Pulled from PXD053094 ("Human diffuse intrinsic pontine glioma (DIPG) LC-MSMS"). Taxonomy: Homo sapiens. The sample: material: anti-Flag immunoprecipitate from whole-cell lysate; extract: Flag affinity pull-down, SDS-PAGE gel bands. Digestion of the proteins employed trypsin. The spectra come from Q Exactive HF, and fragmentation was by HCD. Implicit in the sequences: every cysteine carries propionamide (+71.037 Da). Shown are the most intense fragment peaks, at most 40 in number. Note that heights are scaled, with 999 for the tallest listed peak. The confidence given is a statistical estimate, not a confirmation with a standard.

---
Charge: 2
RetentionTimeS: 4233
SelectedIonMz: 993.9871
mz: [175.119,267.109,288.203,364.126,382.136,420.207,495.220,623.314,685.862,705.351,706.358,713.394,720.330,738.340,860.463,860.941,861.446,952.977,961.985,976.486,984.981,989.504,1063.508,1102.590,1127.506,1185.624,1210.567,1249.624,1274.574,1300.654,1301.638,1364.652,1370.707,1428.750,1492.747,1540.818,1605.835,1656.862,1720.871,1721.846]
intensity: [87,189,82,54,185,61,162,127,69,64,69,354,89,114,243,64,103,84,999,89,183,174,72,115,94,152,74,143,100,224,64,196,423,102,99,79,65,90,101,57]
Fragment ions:
- 175.119: y1
- 288.203: y2
- 713.394: y6
- 860.463: y7
- 989.504: y8
- 1102.590: y9
- 1249.624: y10
- 1364.652: y11
- 1492.747: y12
- 1605.835: y13
- 1720.871: y14
- 860.941: y14(2+)
- 267.109: b2
- 382.136: b3
- 495.220: b4
- 623.314: b5
- 738.340: b6
- 1127.506: b9
- 1274.574: b10
- 1185.624: y10-CH4SO
- 1300.654: y11-CH4SO
- 1428.750: y12-CH4SO
- 1656.862: y14-CH4SO
- 364.126: b3-H2O
- 720.330: b6-H2O
- 1063.508: b9-CH4SO
- 1210.567: b10-CH4SO
- 961.985: precursor-CH4SO(2+)
- 984.981: precursor-H2O(2+)
- 861.446: y14(2+)+i
Possible identities: {"HEDLKDM[+15.9949]LEFPAQELR": "99%"}
Calculated mass: 1985.9517 Da | Bond coverage: 11 of 15 | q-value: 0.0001 | Protein match: Transcription elongation factor SPT5 (SUPT5H, O00267) | Location: 454-469 | Species: Homo sapiens | Neutral mass: 1985.960 Da